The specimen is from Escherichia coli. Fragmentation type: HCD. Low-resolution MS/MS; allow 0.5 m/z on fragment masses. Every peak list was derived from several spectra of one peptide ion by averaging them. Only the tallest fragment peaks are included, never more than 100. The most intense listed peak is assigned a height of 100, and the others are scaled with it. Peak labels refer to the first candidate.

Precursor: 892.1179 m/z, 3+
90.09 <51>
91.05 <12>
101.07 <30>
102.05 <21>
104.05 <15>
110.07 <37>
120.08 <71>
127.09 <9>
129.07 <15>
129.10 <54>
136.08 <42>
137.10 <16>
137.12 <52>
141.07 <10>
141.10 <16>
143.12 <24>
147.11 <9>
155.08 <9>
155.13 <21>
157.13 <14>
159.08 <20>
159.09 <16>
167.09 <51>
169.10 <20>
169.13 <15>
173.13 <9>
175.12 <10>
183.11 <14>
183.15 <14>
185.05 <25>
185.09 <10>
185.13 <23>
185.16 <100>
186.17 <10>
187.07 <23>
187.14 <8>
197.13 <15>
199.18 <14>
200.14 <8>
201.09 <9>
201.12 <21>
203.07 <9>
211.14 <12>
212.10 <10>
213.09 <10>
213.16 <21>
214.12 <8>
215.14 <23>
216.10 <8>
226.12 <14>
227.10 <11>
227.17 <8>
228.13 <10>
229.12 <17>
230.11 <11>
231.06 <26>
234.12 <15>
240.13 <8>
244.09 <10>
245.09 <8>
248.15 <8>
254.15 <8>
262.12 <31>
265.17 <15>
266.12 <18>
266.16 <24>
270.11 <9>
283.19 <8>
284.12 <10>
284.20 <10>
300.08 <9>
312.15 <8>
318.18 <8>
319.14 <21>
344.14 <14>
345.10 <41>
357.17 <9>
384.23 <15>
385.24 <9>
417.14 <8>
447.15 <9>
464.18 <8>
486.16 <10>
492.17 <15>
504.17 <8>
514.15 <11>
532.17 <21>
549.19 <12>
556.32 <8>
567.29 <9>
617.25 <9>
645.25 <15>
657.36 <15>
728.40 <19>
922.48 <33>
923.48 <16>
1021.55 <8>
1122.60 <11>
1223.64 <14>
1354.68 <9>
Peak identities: 213.16 = b2; 556.32 = b5; 185.16 = a2; 110.07 = H immonium; 120.08 = F immonium
Suggested sequence: VINDNFGIIEGLM[Oxidation]TT[Acetyl]VHATTATQK[Acetyl] [toss-up]